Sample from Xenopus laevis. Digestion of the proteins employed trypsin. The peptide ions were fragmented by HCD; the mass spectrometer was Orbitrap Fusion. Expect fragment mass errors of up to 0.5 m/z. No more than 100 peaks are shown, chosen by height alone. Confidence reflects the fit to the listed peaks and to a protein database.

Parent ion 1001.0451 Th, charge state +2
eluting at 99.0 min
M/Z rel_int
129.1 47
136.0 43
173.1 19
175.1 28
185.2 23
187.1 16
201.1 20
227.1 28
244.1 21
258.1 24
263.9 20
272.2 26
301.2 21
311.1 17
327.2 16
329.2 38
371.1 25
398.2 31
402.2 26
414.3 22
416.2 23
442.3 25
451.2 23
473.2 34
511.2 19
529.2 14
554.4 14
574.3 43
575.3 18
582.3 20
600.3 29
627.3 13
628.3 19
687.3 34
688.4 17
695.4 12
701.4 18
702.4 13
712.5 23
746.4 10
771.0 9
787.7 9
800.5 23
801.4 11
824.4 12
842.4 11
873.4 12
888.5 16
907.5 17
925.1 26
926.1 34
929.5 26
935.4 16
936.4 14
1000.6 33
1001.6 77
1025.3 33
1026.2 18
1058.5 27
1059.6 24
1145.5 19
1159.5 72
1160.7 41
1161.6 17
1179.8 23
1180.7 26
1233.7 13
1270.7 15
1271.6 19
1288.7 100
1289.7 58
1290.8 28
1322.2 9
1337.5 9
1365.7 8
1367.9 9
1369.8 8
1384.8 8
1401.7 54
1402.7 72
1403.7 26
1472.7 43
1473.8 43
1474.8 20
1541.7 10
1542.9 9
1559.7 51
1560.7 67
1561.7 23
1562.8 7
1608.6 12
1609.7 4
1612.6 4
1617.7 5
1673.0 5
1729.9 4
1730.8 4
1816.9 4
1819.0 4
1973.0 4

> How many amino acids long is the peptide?
It contains 19 residues.

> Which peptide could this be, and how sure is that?
IASGLSALETEELLTALNR, 0.99

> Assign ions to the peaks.
175.1	y1
185.2	b2
244.1	a3
272.2	b3
301.2	a4
311.1	b4-H2O
329.2	b4
402.2	y3
442.3	b5
473.2	y4
511.2	b6-H2O
529.2	b6
574.3	y5
575.3	y5 isotope
582.3	b7-H2O
600.3	b7
687.3	y6
688.4	y6 isotope
695.4	b8-H2O
701.4	y12++
800.5	y7
801.4	y7 isotope
824.4	b9-H2O
842.4	b9
929.5	y8
1058.5	y9
1159.5	y10
1160.7	y10 isotope
1271.6	y11-NH3
1288.7	y11
1289.7	y11 isotope
1401.7	y12
1472.7	y13
1473.8	y13 isotope
1559.7	y14
1673.0	y15
1729.9	y16
1730.8	y16 isotope
1816.9	y17

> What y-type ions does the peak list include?
y1, y3, y4, y5, y6, y7, y8, y9, y10, y11, y12, y13, y14, y15, y16 and y17.

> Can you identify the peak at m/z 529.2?
That's b6 at m/z 529.2, in other words the first 6 residues (IASGLS), charge 1+.

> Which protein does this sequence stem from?
Replication timing regulatory factor 1 S homeolog (rif1.S, I6N3H5), residues 90 to 108.